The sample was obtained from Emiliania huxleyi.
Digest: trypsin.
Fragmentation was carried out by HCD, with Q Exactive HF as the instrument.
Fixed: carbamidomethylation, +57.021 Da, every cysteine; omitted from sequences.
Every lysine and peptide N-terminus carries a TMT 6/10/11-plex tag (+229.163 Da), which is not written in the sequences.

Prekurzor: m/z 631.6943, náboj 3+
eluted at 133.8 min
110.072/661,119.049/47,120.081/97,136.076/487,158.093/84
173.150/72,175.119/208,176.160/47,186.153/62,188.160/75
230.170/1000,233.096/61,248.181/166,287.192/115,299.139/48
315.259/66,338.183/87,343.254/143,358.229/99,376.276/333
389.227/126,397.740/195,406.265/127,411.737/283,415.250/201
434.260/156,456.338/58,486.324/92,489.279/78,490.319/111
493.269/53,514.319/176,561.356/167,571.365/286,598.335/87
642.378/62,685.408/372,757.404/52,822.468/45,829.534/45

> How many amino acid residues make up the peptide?
Its length is 12 residues.

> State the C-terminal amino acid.
K = lysine.

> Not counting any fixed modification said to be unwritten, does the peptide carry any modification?
Modifications to report: none.

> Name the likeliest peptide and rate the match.
LIDNHYYAIANK
Est. probability: 99%

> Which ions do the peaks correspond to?
376.276 y1+, 490.319 y2+, 561.356 y3+, 343.254 b1+, 456.338 b2+, 571.365 b3+, 685.408 b4+, 822.468 b5+, 411.737 b5++, 493.269 b6++, 315.259 a1+, 110.072 immonium H, 136.076 immonium Y, 230.170 cleaved tag

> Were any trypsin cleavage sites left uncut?
Count: 0.

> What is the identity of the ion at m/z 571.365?
m/z: 571.365 | Ion: b3+ | Description: the first 3 residues (LID), charge 1+

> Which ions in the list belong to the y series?
y1, y2 and y3.